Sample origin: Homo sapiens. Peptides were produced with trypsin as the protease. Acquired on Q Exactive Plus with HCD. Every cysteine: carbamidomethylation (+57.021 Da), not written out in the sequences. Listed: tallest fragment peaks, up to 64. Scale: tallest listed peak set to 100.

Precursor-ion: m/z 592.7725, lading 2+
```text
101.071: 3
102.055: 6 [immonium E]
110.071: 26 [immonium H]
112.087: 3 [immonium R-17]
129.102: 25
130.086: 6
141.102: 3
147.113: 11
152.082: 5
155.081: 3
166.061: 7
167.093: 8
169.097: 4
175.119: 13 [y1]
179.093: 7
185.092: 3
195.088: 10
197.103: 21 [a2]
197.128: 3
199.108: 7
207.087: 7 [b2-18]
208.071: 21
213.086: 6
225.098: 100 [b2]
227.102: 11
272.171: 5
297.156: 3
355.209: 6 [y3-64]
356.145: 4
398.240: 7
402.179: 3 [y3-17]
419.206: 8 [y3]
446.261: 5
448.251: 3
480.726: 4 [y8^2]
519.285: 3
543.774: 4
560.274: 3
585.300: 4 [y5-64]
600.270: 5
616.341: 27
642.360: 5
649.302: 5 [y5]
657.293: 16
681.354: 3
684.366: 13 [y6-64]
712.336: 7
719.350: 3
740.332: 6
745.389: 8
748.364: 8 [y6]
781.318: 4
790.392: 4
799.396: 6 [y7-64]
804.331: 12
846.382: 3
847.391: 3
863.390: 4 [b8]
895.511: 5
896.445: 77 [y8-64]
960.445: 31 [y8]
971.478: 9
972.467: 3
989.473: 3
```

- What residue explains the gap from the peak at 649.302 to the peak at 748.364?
  The gap amounts to 99.062; the matching residue is valine (V) at residue mass 99.068.

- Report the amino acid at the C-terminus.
  That is arginine (R).

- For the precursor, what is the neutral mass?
  Applying (m/z − 1.00728) × 2 yields 1183.530 Da.

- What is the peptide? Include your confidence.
  SHPDVTEPM[Oxidation]R
Posterior probability: 99%
Not ruled out: none